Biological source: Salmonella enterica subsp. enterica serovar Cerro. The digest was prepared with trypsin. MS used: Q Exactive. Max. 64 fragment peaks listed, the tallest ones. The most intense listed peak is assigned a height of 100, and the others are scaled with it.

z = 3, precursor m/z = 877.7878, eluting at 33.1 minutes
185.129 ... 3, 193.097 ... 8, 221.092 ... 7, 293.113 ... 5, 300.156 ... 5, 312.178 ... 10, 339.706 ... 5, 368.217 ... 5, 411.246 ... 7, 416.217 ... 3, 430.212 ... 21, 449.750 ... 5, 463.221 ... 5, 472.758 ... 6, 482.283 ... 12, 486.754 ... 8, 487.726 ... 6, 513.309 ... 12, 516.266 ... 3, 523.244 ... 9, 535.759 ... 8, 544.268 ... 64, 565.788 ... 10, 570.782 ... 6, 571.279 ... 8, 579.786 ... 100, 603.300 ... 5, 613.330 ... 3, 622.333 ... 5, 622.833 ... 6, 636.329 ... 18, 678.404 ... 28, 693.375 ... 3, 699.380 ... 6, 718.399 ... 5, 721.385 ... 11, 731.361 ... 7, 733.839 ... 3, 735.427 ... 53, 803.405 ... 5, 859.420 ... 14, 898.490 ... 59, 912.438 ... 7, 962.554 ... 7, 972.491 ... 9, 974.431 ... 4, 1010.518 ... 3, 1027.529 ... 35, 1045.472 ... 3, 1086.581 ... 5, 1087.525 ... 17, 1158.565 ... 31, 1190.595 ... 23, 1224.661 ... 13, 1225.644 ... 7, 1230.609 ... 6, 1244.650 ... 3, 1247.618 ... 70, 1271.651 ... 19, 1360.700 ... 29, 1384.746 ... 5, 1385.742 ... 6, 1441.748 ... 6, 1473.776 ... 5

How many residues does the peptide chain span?
Peptide length = 24 residues.

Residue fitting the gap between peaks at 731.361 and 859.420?
The distance between the peaks is 128.059, which fits the residue mass of glutamine (Q), 128.059.

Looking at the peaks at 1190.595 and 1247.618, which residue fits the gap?
Here the gap is 57.023, a match for glycine (G) with its residue mass of 57.021.

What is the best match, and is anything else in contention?
IAGHHSQQIDAILGYEYGPVAVHR
Assignment confidence: 99%
Alternative assignments: none found

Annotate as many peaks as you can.
y2 312.178, y3 411.246, y4 482.283, y6 678.404, y6++ 339.706, y7 735.427, y7++ 368.217, y8 898.490, y8++ 449.750, y9 1027.529, y10 1190.595, y11 1247.618, y12 1360.700, y13 1473.776, b2 185.129, b5 516.266, b6 603.300, b7 731.361, b8 859.420, b8++ 430.212, b9++ 486.754, b10 1087.525, b10++ 544.268, b11 1158.565, b11++ 579.786, b12 1271.651, b12++ 636.329, b13 1384.746, b14 1441.748, b14++ 721.385, y7-NH3 718.399, b10-NH3++ 535.759, b11-H2O++ 570.782, b11-NH3++ 571.279, internal GY-CO 193.097, internal GY 221.092, internal YE 293.113, internal IDA 300.156, internal LGYE 463.221, b13 iso1 1385.742

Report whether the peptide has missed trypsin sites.
None present.

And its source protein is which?
Glutamate 5-kinase (proB, P65792, Salmonella typhimurium), residues 338 to 361 (other genes whose proteins hold it: 2).

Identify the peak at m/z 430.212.
The ion b8++ accounts for m/z 430.212: the first 8 residues (IAGHHSQQ), charge 2+.